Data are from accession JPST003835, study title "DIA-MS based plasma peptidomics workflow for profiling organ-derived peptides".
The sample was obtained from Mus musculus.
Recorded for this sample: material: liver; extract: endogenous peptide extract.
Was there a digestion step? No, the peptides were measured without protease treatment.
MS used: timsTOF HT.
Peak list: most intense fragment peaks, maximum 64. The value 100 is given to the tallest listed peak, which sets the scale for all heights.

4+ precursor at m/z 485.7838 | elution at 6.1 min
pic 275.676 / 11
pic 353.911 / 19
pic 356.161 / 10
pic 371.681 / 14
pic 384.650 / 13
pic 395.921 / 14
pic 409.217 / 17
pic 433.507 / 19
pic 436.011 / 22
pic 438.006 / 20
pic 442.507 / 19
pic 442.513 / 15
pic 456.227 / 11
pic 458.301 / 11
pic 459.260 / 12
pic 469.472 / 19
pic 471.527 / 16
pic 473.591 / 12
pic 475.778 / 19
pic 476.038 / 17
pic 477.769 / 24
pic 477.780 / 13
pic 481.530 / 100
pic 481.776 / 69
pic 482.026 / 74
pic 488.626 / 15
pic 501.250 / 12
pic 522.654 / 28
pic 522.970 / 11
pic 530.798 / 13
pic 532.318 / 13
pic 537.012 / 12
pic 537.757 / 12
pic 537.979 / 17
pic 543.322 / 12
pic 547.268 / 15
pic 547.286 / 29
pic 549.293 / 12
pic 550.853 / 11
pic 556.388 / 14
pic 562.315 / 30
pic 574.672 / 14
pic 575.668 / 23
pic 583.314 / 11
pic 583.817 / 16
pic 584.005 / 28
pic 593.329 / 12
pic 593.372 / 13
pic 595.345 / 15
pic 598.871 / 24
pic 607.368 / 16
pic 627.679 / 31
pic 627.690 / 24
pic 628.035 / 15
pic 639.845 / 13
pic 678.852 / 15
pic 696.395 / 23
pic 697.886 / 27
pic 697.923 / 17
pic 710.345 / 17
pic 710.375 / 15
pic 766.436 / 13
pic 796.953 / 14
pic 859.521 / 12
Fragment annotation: 547.29 [y5], 710.35 [y6], 583.31 [y10^2], 639.85 [y11^2], 696.40 [y12^2], 562.32 [y14^3], 595.35 [y15^3], 353.91 [b8^3], 532.32 [b4-17], 607.37 [b10-17^2], 796.95 [b13-17^2], 481.53 [precursor-17^4], 583.82 [y10^2 13C]
Possible identities:
  RVHRLLRKGNYSERVG (confidence 0.99)
Modifications: none
Theoretical neutral mass: 1939.0976 Da
Precursor error: +4.3 ppm
Bonds covered: 8 of 15
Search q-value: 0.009